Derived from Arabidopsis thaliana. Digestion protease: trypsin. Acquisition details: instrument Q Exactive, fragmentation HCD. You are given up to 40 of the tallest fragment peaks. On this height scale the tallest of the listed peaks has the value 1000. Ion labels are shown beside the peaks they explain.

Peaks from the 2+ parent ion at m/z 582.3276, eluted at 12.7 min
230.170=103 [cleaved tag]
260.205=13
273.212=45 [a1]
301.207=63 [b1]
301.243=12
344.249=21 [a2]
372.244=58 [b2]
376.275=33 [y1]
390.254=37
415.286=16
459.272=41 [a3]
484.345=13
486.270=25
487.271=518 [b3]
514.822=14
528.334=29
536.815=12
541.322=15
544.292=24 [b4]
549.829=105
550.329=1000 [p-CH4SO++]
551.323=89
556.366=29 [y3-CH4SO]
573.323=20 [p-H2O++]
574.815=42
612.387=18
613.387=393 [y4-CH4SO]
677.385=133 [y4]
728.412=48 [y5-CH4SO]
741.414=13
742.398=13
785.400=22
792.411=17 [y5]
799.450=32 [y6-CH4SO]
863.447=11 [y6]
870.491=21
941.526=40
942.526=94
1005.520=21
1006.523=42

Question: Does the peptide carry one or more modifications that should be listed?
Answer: Yes, this peptide has a TMT 6/10/11-plex tag on the N-terminus, deamidation on N3, oxidation on M6 and a TMT 6/10/11-plex tag on K7.

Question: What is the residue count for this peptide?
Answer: 7 amino acid residues.

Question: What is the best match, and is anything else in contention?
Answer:
1) (+229.16)-AAN(+0.98)GPM(+15.99)K(+229.16)	almost certain, 99%